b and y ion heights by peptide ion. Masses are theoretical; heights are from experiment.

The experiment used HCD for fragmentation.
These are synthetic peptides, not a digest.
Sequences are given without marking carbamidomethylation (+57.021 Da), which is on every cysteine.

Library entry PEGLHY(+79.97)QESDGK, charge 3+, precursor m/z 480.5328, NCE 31
[147.11,230] <y1>
[204.13,1000] <y2>
[227.10,290] <b2>
[267.64,160] <b5(2+)>
[284.12,100] <b3>
[319.16,100] <y3>
[389.15,120] <b6(2+)>
[397.21,80] <b4>
[406.19,210] <y4>
[453.18,190] <b7(2+)>
[517.70,230] <b8(2+)>
[522.20,440] <y8(2+)>
[534.27,190] <b5>
[535.24,140] <y5>
[561.22,70] <b9(2+)>
[578.74,100] <y9(2+)>
[607.25,620] <y10(2+)>
[618.73,320] <b10(2+)>
[647.24,70] <b11(2+)>
[671.77,470] <y11(2+)>
[777.30,90] <b6>
[905.36,60] <b7>
[906.32,290] <y7>
[1034.40,20] <b8>

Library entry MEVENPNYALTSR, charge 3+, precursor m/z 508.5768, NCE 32
[175.12,100] <y1>
[238.65,30] <y4(2+)>
[261.09,380] <b2>
[262.15,40] <y2>
[360.16,160] <b3>
[363.20,600] <y3>
[461.24,70] <y8(2+)>
[476.28,1000] <y4>
[489.20,170] <b4>
[518.26,10] <y9(2+)>
[547.32,730] <y5>
[603.24,340] <b5>
[632.32,10] <y11(2+)>
[700.30,70] <b6>
[710.38,350] <y6>
[814.34,160] <b7>
[824.43,70] <y7>
[921.48,50] <y8>
[977.40,40] <b8>
[1035.52,20] <y9>
[1164.56,10] <y10>

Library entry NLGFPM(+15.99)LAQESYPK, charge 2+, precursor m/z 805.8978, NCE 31
[147.11,30] <y1>
[228.13,1000] <b2>
[244.17,310] <y2>
[285.16,900] <b3>
[407.23,50] <y3>
[432.22,80] <b4>
[494.26,80] <y4>
[541.76,20] <y9(2+)>
[590.29,970] <y10(2+)>
[623.30,60] <y5>
[663.82,110] <y11(2+)>
[748.88,20] <y13(2+)>
[751.36,90] <y6>
[822.40,170] <y7>
[935.48,130] <y8>
[1082.52,80] <y9>
[1179.57,940] <y10>
[1326.64,50] <y11>
[1383.66,160] <y12>

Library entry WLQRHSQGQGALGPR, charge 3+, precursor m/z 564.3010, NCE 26
[175.12,20] <y1>
[272.17,320] <y2>
[300.17,120] <b2>
[329.19,120] <y3>
[361.20,70] <b5(2+)>
[404.71,130] <b6(2+)>
[428.23,10] <b3>
[442.28,100] <y4>
[468.74,240] <b7(2+)>
[485.76,60] <y10(2+)>
[497.25,140] <b8(2+)>
[513.31,70] <y5>
[554.29,60] <y11(2+)>
[561.28,300] <b9(2+)>
[570.34,360] <y6>
[584.33,30] <b4>
[589.79,90] <b10(2+)>
[625.31,130] <b11(2+)>
[632.34,160] <y12(2+)>
[681.85,70] <b12(2+)>
[696.37,1000] <y13(2+)>
[698.39,90] <y7>
[710.37,40] <b13(2+)>
[721.39,130] <b5>
[752.91,400] <y14(2+)>
[755.42,380] <y8>
[808.42,40] <b6>
[883.47,80] <y9>
[970.51,60] <y10>